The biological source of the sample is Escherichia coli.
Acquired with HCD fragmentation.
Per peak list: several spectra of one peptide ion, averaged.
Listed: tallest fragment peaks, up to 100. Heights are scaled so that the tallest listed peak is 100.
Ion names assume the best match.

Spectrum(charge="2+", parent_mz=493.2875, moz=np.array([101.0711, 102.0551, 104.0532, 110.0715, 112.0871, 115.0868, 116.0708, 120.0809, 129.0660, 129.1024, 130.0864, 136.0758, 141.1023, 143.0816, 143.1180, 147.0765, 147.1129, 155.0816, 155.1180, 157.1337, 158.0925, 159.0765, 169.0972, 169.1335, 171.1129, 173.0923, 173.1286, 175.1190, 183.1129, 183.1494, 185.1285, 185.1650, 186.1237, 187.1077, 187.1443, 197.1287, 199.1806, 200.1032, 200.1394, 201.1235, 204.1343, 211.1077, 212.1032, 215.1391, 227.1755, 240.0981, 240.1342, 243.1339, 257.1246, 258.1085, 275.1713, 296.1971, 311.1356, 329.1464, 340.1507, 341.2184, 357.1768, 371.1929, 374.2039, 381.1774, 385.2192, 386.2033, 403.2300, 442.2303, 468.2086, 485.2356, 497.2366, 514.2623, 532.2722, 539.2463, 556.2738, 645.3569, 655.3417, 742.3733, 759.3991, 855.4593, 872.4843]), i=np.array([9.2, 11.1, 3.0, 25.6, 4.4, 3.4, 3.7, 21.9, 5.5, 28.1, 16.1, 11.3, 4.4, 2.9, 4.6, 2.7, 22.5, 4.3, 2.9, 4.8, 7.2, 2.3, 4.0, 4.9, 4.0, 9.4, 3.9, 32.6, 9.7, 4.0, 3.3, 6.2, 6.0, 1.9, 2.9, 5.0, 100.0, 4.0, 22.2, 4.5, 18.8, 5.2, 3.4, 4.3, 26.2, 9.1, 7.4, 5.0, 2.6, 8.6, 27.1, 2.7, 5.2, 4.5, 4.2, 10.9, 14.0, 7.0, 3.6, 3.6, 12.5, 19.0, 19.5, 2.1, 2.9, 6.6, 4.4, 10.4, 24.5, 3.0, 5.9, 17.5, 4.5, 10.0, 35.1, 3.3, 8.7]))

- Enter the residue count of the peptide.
  9 residues.

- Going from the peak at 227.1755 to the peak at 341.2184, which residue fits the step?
  Delta = 114.0429; match: asparagine (N) (residue mass 114.0429).

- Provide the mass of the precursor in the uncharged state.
  984.560 Da; that is (m/z − 1.00728) times 2.

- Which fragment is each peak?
  147.1129 y1, 204.1343 y2, 275.1713 y3, 403.2300 y4, 532.2722 y5, 645.3569 y6, 759.3991 y7, 872.4843 y8, 227.1755 b2, 341.2184 b3, 129.1024 y1-H2O, 130.0864 y1-NH3, 186.1237 y2-H2O, 187.1077 y2-NH3, 385.2192 y4-H2O, 386.2033 y4-NH3, 514.2623 y5-H2O, 742.3733 y7-NH3, 855.4593 y8-NH3, 199.1806 a2, 129.0660 int. AG, 200.1032 int. QA, 215.1391 int. LE-CO, 240.0981 int. EQ-H2O, 243.1339 int. LE, 257.1246 int. QAG, 258.1085 int. EQ, 311.1356 int. EQA-H2O, 329.1464 int. EQA, 357.1768 int. NLE, 371.1929 int. LEQ, 442.2303 int. LEQA, 485.2356 int. NLEQ, 101.0711 imm. Q, 102.0551 imm. E

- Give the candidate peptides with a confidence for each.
  LLNLEQAGK
Match probability: 0.99

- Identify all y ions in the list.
  y1, y2, y3, y4, y5, y6, y7 and y8.

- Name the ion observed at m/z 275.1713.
  The ion observed at m/z 275.1713 is y3. It represents the last 3 residues (AGK), charge 1+.